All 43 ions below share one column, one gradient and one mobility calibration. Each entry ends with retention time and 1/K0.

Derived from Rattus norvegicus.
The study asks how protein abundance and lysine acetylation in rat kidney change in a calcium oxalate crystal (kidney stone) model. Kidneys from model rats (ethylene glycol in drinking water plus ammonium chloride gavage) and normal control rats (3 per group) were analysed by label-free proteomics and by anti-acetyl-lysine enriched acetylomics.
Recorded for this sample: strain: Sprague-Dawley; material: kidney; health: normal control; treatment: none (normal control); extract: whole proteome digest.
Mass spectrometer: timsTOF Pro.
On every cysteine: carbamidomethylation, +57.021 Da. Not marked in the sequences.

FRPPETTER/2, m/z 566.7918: 11.6 min, 1/K0 0.903
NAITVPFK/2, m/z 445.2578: 41.9 min, 1/K0 0.799
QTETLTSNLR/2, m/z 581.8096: 21.7 min, 1/K0 0.928
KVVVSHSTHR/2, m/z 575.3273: 4.8 min, 1/K0 0.891
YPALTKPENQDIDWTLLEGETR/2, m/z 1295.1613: 69.3 min, 1/K0 1.342
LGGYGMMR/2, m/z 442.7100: 26.5 min, 1/K0 0.805
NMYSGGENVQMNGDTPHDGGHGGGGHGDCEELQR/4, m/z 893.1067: 20.8 min, 1/K0 0.963
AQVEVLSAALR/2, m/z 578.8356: 49.4 min, 1/K0 0.907
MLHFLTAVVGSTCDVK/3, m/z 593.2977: 63.9 min, 1/K0 0.867
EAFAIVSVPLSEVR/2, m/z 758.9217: 74.2 min, 1/K0 1.047
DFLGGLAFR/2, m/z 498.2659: 73.4 min, 1/K0 0.863
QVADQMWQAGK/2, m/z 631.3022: 28.2 min, 1/K0 0.937
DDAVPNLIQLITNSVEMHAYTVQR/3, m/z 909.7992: 86.3 min, 1/K0 1.067
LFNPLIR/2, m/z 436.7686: 55.6 min, 1/K0 0.809
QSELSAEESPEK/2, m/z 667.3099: 12.1 min, 1/K0 0.954
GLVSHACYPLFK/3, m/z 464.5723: 44.7 min, 1/K0 0.821
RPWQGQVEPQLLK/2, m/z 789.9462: 40.0 min, 1/K0 1.099
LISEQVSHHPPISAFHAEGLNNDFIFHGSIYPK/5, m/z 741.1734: 64.6 min, 1/K0 1.080
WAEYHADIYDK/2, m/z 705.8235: 30.8 min, 1/K0 1.012
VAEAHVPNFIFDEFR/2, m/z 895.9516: 74.0 min, 1/K0 1.145
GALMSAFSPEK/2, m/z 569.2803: 44.5 min, 1/K0 0.908
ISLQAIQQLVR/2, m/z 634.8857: 75.4 min, 1/K0 0.953
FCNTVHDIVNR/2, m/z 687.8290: 23.6 min, 1/K0 0.993
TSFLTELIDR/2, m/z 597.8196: 76.4 min, 1/K0 0.945
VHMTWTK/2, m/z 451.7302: 15.8 min, 1/K0 0.825
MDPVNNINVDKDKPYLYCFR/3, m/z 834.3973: 54.6 min, 1/K0 1.022
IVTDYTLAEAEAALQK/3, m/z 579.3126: 69.9 min, 1/K0 0.885
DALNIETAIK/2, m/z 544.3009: 48.6 min, 1/K0 0.876
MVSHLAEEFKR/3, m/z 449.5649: 21.0 min, 1/K0 0.775
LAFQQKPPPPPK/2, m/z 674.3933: 22.0 min, 1/K0 1.021
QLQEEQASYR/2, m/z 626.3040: 11.7 min, 1/K0 0.947
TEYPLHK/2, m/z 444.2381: 10.0 min, 1/K0 0.804
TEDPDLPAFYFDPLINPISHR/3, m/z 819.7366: 80.6 min, 1/K0 0.971
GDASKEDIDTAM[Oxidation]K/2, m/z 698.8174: 7.9 min, 1/K0 1.003
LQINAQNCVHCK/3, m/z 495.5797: 15.6 min, 1/K0 0.804
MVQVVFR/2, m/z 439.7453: 40.1 min, 1/K0 0.779
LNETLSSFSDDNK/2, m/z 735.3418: 33.5 min, 1/K0 1.011
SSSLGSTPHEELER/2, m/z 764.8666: 15.9 min, 1/K0 1.045
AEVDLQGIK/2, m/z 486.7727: 30.7 min, 1/K0 0.842
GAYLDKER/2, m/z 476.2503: 8.1 min, 1/K0 0.867
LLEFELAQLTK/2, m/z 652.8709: 76.8 min, 1/K0 0.979
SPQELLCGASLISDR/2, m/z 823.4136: 63.0 min, 1/K0 1.100
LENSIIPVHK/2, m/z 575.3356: 28.7 min, 1/K0 0.913